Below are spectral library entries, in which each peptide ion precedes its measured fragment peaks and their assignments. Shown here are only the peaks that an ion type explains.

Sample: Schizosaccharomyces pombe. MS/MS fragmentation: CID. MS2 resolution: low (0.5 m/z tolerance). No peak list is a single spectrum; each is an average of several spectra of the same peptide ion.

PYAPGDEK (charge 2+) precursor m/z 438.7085
129.1	3	y1-H2O
130.1	5	y1-NH3
147.1	12	y1
233.1	39	a2
261.2	37	b2
276.2	45	y2
332.1	49	b3
448.2	2	y4
486.3	2	b5
527.3	6	y5-H2O
545.2	57	y5
546.3	8	y5 isotope
583.2	2	b6-H2O
598.3	7	y6-H2O
599.4	1	y6-H2O isotope
601.2	74	b6
602.3	15	b6 isotope
616.3	100	y6
617.3	18	y6 isotope
779.4	20	y7
780.4	4	y7 isotope
Conf.: high

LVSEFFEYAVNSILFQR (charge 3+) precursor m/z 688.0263
303.1	14	y2
382.5	5	y6++
429.2	5	b4
450.3	86	y3
451.2	11	y3 isotope
546.2	10	y4-NH3
563.3	100	y4
576.2	10	b5
670.0	64	y11++
676.3	69	y5
741.5	74	b13-H2O++
750.6	78	b13++
807.0	64	b14++
877.6	13	y7
880.7	38	b15++
1047.6	7	y9
1086.6	15	b9
1087.5	7	b9 isotope
Conf.: high

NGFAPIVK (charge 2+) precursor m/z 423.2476
147.1	3	y1
172.1	4	b2
319.1	28	b3
373.2	4	b4-NH3
390.1	3	b4
414.1	100	precursor-H2O++
456.3	12	y4
457.3	1	y4 isotope
527.4	52	y5
528.3	6	y5 isotope
600.3	4	b6
601.3	2	b6 isotope
674.4	23	y6
675.5	4	y6 isotope
731.4	3	y7
Conf.: high

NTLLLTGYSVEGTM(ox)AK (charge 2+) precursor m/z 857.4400
329.2	8	b3
365.2	21	y3
442.2	13	b4
466.3	28	y4
505.3	27	y5-H2O
523.3	70	y5
537.3	21	b5-H2O
555.5	23	b5
634.4	23	y6-H2O
638.4	29	b6-H2O
652.3	61	y6
653.3	16	y6 isotope
656.5	33	b6
695.4	11	b7-H2O
733.4	7	y7-H2O
751.4	40	y7
838.4	91	y8
848.6	49	precursor-H2O++
963.6	26	b9
1001.5	53	y9
1040.5	39	y10-H2O
1058.5	100	y10
1059.7	30	y10 isotope
1062.5	23	b10
1063.7	12	b10 isotope
1159.5	80	y11
1160.7	12	y11 isotope
1173.6	17	b11-H2O
1174.5	15	b11-H2O isotope
1248.8	11	b12
1272.7	52	y12
1273.6	13	y12 isotope
1331.8	11	b13-H2O
1349.7	36	b13
1385.7	21	y13
1478.7	20	b14-H2O
1496.7	16	b14
Conf.: high

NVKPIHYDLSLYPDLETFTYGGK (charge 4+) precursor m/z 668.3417
424.3	8	y4
525.3	9	y5
590.5	27	b15+++
614.6	21	y11++
631.9	11	b11-H2O++
633.6	34	b16+++
640.8	15	b11++
655.3	13	y6-NH3
722.6	100	b12++
749.9	16	b19+++
773.3	20	y7
774.3	5	y7 isotope
823.4	12	b21+++
828.6	42	b14++
902.5	27	y8
903.6	9	y8 isotope
949.5	10	b16++ or b8-H2O
Conf.: high